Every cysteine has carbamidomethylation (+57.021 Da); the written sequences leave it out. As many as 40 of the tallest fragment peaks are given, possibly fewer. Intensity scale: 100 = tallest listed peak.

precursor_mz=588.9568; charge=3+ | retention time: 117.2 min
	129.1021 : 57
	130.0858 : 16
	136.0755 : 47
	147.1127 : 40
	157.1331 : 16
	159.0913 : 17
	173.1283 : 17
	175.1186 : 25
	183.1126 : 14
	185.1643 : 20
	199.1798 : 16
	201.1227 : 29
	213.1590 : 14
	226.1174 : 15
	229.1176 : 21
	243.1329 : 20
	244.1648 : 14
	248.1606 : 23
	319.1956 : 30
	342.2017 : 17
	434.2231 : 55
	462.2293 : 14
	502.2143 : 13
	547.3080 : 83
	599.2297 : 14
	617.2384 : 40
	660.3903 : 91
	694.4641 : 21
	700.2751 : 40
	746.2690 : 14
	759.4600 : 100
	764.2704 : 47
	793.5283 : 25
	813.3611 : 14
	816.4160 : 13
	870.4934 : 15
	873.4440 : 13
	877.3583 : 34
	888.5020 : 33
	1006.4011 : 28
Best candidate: DKEEDM(ox)LEVLLDATK
Assignment confidence: 99%
Alternatives: none
Monoisotopic mass: 1763.8499 Da
Precursor error: -0.8 ppm
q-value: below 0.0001
Organism: Mus musculus
Assigned peaks: {"y1-H2O": 129.1021, "y1-NH3": 130.0858, "y1": 147.1127, "int(VL-CO)": 185.1643, "int(EV-CO)": 201.1227, "int(VL)": 213.1590, "b2-H2O": 226.1174, "int(EV)": 229.1176, "int(LE)": 243.1329, "y2": 248.1606, "y3": 319.1956, "int(LEV)": 342.2017, "y4": 434.2231, "b4": 502.2143, "y5": 547.3080, "b5-H2O": 599.2297, "b5": 617.2384, "y6": 660.3903, "b6-CH4SO": 700.2751, "b6-H2O": 746.2690, "y7": 759.4600, "b6": 764.2704, "b7-CH4SO": 813.3611, "y14-H2O++": 816.4160, "y8-H2O": 870.4934, "b7": 877.3583, "y8": 888.5020, "b8": 1006.4011}

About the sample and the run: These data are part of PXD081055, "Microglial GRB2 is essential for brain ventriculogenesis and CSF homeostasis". Sample: Mus musculus. Cleavage enzyme: trypsin. Acquisition details: instrument Q Exactive Plus, fragmentation HCD.